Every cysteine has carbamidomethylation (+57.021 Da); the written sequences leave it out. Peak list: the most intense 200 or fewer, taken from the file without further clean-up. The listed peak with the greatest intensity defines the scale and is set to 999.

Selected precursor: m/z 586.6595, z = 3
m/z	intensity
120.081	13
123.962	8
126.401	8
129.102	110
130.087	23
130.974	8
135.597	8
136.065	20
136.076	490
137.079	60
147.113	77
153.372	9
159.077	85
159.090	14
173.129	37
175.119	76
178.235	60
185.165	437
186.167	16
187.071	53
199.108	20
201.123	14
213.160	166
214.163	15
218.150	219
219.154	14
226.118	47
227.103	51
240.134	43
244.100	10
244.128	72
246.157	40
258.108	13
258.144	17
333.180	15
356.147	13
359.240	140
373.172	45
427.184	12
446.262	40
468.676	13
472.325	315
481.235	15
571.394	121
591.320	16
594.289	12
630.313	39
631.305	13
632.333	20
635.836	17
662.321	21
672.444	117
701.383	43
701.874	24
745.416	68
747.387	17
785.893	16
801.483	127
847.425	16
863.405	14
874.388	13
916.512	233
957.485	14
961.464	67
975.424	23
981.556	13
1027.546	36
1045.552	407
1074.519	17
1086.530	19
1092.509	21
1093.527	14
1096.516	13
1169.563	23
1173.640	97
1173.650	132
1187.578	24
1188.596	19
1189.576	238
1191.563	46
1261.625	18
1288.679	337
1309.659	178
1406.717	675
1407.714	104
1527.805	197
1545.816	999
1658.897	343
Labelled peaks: internal SI-CO 173.129, y1 175.119, a2 185.165, a2 iso1 186.167, internal SI 201.123, b2 213.160, b2 iso1 214.163, internal KE-H2O 240.134, internal DK 244.128, y2 246.157, internal KE 258.144, y3 359.240, internal DKE 373.172, y4 472.325, y5 571.394, b11 2+ 594.289, y11-H2O 2+ 635.836, y6 672.444, y12 2+ 701.383, y7 801.483, y8 916.512, b9 957.485, y9-H2O 1027.546, y9 1045.552, b10 1086.530, b11-H2O 1169.563, y10 1173.650, b11 1187.578, y11 1288.679, y14-H2O 1527.805, y14 1545.816, y15 1658.897
Leading candidate: VLGSIDKEDETVIIAR (0.99)
Mods: none; Theoretical neutral mass: 1756.9571 Da; Explained intensity: 58%; Backbone bonds with an ion: 14 of 15; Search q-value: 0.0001; Source protein: GTP-binding protein 10 homolog (LOC113504435, A0A7E5WQ93); Residues: 115-130; Taxon: Trichoplusia ni; Neutral mass: 1756.957 Da

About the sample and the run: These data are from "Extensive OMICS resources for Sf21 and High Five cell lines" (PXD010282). Species in the dataset: Spodoptera frugiperda and Trichoplusia ni. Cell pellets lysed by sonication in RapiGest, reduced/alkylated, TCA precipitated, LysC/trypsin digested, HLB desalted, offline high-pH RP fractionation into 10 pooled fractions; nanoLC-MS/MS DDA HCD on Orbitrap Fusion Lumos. The sample: strain: High Five; material: cells; extract: tryptic peptides, high pH reversed-phase prefractionated; method: MaxQuant Andromeda peak list, HCD FTMS. Digestion was done with trypsin. Charge deconvolution was applied to those fragments whose charge was readable.